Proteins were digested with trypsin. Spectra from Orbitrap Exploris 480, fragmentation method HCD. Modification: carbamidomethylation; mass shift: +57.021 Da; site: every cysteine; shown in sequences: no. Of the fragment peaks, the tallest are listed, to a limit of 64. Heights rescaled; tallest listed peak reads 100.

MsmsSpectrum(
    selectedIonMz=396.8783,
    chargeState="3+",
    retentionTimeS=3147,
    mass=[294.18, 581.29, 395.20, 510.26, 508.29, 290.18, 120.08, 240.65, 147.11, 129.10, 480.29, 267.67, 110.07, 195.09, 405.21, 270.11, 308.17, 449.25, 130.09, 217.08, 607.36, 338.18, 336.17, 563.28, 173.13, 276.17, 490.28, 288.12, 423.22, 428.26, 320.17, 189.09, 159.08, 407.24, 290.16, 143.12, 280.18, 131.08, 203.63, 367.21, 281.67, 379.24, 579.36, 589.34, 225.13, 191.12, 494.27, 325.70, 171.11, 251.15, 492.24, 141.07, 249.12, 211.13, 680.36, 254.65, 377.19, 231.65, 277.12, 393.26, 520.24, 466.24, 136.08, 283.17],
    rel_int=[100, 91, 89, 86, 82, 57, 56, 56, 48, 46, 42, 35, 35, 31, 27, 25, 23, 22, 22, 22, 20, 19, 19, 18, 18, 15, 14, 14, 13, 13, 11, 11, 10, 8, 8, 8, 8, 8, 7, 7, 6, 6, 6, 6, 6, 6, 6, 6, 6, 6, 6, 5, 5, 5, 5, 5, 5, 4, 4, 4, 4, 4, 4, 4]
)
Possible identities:
#1 FALEYHPGVR | 55%
Labelled peaks: 120.08 immonium F; 110.07 immonium H; 428.26 y(4); 191.12 a(2); 136.08 immonium Y; 283.17 y(5)++